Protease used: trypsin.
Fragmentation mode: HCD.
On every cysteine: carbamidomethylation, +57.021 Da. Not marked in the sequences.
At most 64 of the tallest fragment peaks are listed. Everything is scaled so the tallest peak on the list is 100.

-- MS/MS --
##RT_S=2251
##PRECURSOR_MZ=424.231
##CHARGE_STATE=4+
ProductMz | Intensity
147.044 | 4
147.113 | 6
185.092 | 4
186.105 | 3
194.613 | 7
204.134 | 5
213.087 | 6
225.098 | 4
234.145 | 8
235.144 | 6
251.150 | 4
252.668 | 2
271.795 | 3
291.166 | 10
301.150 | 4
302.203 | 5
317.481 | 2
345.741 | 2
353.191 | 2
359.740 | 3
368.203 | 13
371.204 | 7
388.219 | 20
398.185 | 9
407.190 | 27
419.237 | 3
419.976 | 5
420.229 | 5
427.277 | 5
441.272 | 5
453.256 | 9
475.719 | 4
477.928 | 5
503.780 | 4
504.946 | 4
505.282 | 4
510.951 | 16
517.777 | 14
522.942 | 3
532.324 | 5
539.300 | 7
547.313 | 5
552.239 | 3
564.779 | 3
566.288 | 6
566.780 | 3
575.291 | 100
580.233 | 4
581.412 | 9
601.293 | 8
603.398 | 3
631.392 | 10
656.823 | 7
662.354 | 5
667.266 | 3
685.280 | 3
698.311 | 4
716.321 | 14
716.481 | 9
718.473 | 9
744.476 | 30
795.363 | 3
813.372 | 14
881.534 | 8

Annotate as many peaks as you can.
m/z 147.11: y1 +K
m/z 234.15: y2 +S
m/z 371.20: y3 +H
m/z 186.11: y3^2+
m/z 601.29: y5 +TE
m/z 301.15: y5^2+
m/z 716.32: y6 +D
m/z 813.37: y7 +P
m/z 407.19: y7^2+
m/z 271.80: y7^3+
m/z 475.72: y8^2+ +H
m/z 317.48: y8^3+
m/z 477.93: y12^3+
m/z 510.95: y13^3+ +V
m/z 419.24: b3 +YVR
m/z 532.32: b4 +I
m/z 631.39: b5 +V
m/z 744.48: b6 +L
m/z 881.53: b7 +H
m/z 441.27: b7^2+
m/z 547.31: b9^2+ +PD
m/z 662.35: b11^2+ +TE
m/z 353.19: y3-H2O
m/z 698.31: y6-H2O
m/z 795.36: y7-H2O
m/z 398.19: y7-H2O^2+
m/z 235.14: a2
m/z 603.40: a5
m/z 716.48: a6
m/z 419.98: parent-NH3^4+
m/z 185.09: internal-PD-CO
m/z 213.09: internal-PD
m/z 225.10: internal-HS
m/z 251.15: internal-LH
m/z 580.23: internal-PDTEH
m/z 667.27: internal-PDTEHS
m/z 420.23: parent-NH3^4+ isotope

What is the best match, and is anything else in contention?
YVRIVLHPDTEHSK (99%)

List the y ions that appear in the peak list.
y1, y2, y3, y5, y6, y7, y8, y12 and y13.

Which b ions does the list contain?
b3, b4, b5, b6, b7, b9 and b11.

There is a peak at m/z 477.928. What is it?
The ion y12^3+ gives the peak at m/z 477.928; it corresponds to the last 12 residues (RIVLHPDTEHSK), charge 3+.

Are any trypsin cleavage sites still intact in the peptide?
1; cleavage was missed after R3.